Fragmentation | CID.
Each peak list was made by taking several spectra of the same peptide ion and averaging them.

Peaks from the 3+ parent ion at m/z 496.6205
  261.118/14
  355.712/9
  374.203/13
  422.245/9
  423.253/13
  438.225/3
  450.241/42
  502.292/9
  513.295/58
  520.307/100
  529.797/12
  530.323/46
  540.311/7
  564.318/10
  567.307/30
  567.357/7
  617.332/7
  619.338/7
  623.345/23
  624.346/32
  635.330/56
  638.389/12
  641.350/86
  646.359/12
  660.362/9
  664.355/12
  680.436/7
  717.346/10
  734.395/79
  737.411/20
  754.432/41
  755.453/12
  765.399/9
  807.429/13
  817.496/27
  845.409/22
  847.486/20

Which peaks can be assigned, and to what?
[(423.253, "y3"), (520.307, "y4"), (635.330, "y5"), (734.395, "y6"), (847.486, "y7"), (513.295, "b5"), (641.350, "b6"), (754.432, "b7"), (502.292, "y4-H2O"), (623.345, "b6-H2O"), (737.411, "b7-NH3"), (261.118, "internal PY"), (374.203, "internal PYL")]

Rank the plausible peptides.
KGVLDQIVDPYLK
Assignment confidence: firm, 99%

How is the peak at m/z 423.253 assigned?
m/z 423.253 is identified as y3, representing the last 3 residues (YLK), charge 1+.

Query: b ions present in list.
b5, b6 and b7.